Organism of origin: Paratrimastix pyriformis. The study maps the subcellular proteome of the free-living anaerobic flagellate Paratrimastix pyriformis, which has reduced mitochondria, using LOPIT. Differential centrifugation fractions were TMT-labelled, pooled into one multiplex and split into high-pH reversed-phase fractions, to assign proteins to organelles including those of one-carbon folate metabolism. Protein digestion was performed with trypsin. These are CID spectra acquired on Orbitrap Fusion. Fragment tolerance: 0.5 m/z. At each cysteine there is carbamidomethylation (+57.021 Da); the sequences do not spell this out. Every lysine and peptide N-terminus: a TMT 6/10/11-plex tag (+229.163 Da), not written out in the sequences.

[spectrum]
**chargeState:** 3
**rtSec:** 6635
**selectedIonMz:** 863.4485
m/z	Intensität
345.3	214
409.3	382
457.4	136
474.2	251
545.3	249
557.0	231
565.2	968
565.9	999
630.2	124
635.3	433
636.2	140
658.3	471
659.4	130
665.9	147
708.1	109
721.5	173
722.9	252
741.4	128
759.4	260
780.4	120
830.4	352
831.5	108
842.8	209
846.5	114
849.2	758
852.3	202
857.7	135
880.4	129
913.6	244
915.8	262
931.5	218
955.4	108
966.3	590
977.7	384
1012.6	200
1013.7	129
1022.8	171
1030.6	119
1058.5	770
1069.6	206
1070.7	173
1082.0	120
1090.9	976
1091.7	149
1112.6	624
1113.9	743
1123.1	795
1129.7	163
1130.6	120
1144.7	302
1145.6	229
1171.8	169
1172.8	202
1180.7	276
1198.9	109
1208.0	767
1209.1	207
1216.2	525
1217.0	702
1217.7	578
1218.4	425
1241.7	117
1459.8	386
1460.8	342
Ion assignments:
  409.3 y3 +YAR
  635.3 y5 +PE
  1129.7 y9
  565.2 y9^2+
  630.2 y10^2+ +E
  722.9 y11^2+ +W
  880.4 y14^2+ +TVN
  915.8 y15^2+ +A
  966.3 y16^2+ +T
  1022.8 y17^2+ +L
  1058.5 y18^2+ +A
  1123.1 y19^2+ +E
  345.3 b1 +D
  474.2 b2 +E
  545.3 b3 +A
  658.3 b4 +L
  759.4 b5 +T
  830.4 b6 +A
  931.5 b7 +T
  1030.6 b8 +V
  1144.7 b9 +N
  665.9 b10^2+ +W
  1459.8 b11 +E
  977.7 b15^2+
  1090.9 b17^2+ +PE
  1208.0 b19^2+ +YA
  741.4 b5-H2O
  913.6 b7-H2O
  1012.6 b8-H2O
  721.5 b11-H2O^2+
  857.7 p-H2O^3+
  636.2 y5 iso1
  659.4 b4 iso1
  831.5 b6 iso1
  1013.7 b8-H2O iso1
  1130.6 y9 iso1
  1145.6 b9 iso1
  1460.8 b11 iso1
Candidate: DEALTATVNWEPLQRPEYAR
Estimated confidence: near certain, 99%
Competing matches: none
Mods: only the fixed ones | Calculated monoisotopic mass: 2587.3234 Da | Mass error: +0.1 ppm | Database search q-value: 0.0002 | Protein: non-specific serine/threonine protein kinase (PAPYR_7445, A0ABQ8UD33) | Neutral mass: 2587.324 Da